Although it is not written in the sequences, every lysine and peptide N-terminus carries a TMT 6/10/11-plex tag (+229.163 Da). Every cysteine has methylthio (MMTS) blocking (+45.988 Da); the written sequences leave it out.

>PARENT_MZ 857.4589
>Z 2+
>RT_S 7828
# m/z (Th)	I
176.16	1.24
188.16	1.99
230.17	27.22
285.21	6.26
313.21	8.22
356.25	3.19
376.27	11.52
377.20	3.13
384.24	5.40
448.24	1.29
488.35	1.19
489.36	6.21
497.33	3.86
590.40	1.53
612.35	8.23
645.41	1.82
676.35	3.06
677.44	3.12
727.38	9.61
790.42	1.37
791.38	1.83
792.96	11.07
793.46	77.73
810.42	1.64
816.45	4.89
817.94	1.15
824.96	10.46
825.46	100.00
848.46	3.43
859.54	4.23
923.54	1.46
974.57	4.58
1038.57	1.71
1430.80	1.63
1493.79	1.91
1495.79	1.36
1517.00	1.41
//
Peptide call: M[Oxidation]ALDDM[Oxidation]VSTLK - 90%
Chemical formula: C67[13C]8H130N14[15N]2O24S2
Theoretical neutral mass: 1712.9094 Da
Precursor mass error: -3.6 ppm
Matched intensity: 59%
Bonds covered: 8 of 10
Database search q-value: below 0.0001
Source protein: T-complex protein 1 subunit gamma (Cct3, Q6P502)
Taxon: Rattus norvegicus
Order not shown by the fragments: L3-D4, M6-V7
Fragment matches:
230.17 intact tag
376.27 y1
377.20 b1
384.24 b2-CH4SO
448.24 b2
489.36 y2
497.33 b3-CH4SO
590.40 y3
612.35 b4-CH4SO
676.35 b4
677.44 y4
727.38 b5-CH4SO
791.38 b5
825.46 parent-CH4SO^2+
848.46 parent-H2O^2+
859.54 y6-CH4SO
923.54 y6
974.57 y7-CH4SO
1038.57 y7

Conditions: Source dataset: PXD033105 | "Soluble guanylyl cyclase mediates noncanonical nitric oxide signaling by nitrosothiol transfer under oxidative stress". Species listed for the study: Mus musculus and Rattus norvegicus. The study asks how soluble guanylyl cyclase (GC1) alpha subunit transfers nitrosothiols to other proteins (transnitrosation) under oxidative stress, including to oxidized thioredoxin 1 and RhoA. Cysteine S-nitrosation targets were identified by TMT-labelled quantitative proteomics with biotin-switch enrichment of modified peptides. Proteolysis: trypsin. Acquisition instrument: Q Exactive HF.